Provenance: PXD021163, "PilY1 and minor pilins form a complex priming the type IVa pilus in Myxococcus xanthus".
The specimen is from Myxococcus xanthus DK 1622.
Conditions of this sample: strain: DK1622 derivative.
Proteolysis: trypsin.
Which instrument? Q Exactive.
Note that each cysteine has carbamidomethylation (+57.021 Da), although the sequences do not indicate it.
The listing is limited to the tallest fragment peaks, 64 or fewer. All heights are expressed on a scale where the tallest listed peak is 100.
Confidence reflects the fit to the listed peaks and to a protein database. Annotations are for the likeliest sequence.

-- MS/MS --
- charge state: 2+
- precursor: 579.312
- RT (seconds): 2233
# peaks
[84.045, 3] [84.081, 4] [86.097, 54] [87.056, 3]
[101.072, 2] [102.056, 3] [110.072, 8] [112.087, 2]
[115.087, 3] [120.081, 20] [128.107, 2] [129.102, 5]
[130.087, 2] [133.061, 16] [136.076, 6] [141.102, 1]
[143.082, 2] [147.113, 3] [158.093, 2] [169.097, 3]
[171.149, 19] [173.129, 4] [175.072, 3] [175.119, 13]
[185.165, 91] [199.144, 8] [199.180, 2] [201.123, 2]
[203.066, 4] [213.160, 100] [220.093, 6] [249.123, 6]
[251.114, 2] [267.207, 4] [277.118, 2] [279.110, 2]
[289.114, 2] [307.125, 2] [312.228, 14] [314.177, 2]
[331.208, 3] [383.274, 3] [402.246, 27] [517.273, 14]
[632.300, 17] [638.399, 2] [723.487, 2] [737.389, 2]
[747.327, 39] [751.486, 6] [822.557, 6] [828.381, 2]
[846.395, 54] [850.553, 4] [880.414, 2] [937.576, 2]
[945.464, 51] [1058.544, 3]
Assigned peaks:
m/z 175.119: y1 +R
m/z 331.208: y3 +GV
m/z 402.246: y4 +A
m/z 517.273: y5 +D
m/z 632.300: y6 +D
m/z 747.327: y7 +D
m/z 846.395: y8 +V
m/z 945.464: y9 +V
m/z 1058.544: y10 +L
m/z 213.160: b2 +VL
m/z 312.228: b3 +V
m/z 158.093: y1-NH3
m/z 828.381: y8-H2O
m/z 185.165: a2
m/z 171.149: internal-VV-CO
m/z 199.144: internal-VV
m/z 86.097: imm(L/I)
m/z 112.087: imm(R-NH3)
Suggested sequence: VLVVDDDAGVR - 99%
Matched intensity: 76%
Bond coverage: 9 of 10
Protein's organism: Myxococcus xanthus
Observed mass: 1156.609 Da